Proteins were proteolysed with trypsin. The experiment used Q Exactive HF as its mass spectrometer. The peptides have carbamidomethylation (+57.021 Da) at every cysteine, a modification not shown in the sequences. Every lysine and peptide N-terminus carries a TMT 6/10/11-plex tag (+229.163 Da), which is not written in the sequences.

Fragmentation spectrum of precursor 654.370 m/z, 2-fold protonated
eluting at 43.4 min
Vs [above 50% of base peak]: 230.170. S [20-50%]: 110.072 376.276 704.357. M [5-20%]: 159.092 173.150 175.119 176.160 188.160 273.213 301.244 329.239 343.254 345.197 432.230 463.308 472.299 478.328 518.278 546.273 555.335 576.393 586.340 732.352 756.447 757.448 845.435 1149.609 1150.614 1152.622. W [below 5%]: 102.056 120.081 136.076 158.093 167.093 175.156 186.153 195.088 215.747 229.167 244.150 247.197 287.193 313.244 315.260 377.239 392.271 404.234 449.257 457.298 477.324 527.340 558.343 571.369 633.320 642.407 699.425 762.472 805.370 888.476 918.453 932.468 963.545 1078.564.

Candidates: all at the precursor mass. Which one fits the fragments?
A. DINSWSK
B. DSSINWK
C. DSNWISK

C, namely DSNWISK. Matched fragment ions of the b and y series: 6 for A, 5 for B and 11 for C.

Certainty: 0.90
Matched peaks: 230.170 -> cleaved tag, 704.357 -> a4, 376.276 -> y1, 546.273 -> b3, 732.352 -> b4, 463.308 -> y2, 345.197 -> b1, 576.393 -> y3, 159.092 -> Imm-W, 432.230 -> b2, 518.278 -> a3, 845.435 -> b5, 404.234 -> a2, 963.545 -> y6, 932.468 -> b6, 762.472 -> y4